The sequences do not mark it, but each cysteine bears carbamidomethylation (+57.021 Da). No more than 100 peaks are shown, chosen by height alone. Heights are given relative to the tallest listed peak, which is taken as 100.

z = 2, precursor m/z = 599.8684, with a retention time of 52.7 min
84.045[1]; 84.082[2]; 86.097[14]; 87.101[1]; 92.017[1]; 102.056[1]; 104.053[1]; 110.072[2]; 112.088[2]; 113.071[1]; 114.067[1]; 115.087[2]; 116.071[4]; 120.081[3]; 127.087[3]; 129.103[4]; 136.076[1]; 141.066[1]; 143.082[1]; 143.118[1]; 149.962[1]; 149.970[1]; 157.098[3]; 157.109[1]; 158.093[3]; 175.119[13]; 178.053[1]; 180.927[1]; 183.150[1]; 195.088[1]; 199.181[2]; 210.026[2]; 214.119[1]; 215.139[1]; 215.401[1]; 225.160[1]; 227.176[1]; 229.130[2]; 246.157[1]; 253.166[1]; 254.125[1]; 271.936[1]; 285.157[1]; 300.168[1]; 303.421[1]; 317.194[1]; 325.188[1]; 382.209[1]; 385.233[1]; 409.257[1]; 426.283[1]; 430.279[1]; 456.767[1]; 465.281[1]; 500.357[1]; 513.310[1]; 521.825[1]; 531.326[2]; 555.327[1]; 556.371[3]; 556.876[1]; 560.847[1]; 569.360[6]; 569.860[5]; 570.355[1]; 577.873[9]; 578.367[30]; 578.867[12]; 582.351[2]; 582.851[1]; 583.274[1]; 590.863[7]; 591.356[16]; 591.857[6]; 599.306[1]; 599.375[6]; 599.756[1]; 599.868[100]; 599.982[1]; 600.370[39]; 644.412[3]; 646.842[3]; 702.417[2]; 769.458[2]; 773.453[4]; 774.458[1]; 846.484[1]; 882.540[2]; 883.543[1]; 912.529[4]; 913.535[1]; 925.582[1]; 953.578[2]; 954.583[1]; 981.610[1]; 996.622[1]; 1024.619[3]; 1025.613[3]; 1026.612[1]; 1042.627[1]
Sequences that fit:
1) (+43.01)-LIRELTIAAR - fairly high, 85%
2) none of these - very low, 15%
PTMs: carbamylation on the N-terminus
Molecular formula: C52H95N17O15
Monoisotopic mass: 1197.7194 Da
Error: +2.4 ppm
Intensity explained: 68%
Bond coverage: 9 of 9
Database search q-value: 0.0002
Protein: Probable transcriptional regulatory protein NITINOP_1281 (yebC, A0A0S4KSH3)
Protein positions: 28-37
Taxon: Candidatus Nitrospira
Order taken from the database: none
Marked peaks:
175.119  y1
246.157  y2
317.194  y3
430.279  y4
531.326  y5
644.412  y6
773.453  y7
465.281  y8²⁺
521.825  y9²⁺
157.098  b1
426.283  b3
555.327  b4
769.458  b6
385.233  b6²⁺
882.540  b7
953.578  b8
1024.619  b9
157.109  y1-H2O
158.093  y1-NH3
229.130  y2-NH3
300.168  y3-NH3
513.310  y5-H2O
912.529  y8-NH3
456.767  y8-NH3²⁺
409.257  b3-NH3
129.103  a1
925.582  a8
996.622  a9
590.863  precursor-H2O²⁺
591.356  precursor-NH3²⁺
599.868  precursor²⁺
115.087  int. AA-CO
143.082  int. AA
215.139  int. LT
84.045  imm(E-H2O)
86.097  imm(L/I)
102.056  imm(E)
112.088  imm(R-NH3)
87.101  imm(L/I) M+1
591.857  precursor-NH3²⁺ M+1
600.370  precursor²⁺ M+1
774.458  y7 M+1
883.543  b7 M+1
913.535  y8-NH3 M+1
954.583  b8 M+1
1025.613  b9 M+1
1026.612  b9 M+2

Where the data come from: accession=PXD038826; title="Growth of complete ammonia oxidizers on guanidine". The sample was sourced from Candidatus Nitrospira inopinata. Proteomics of the comammox bacterium Nitrospira inopinata grown on guanidine or ammonium as sole substrate. The design compares protein expression between the two substrate treatments, with replicate cultures. Proteolytic enzyme: trypsin. MS2 spectra: HCD, acquired on Q Exactive HF.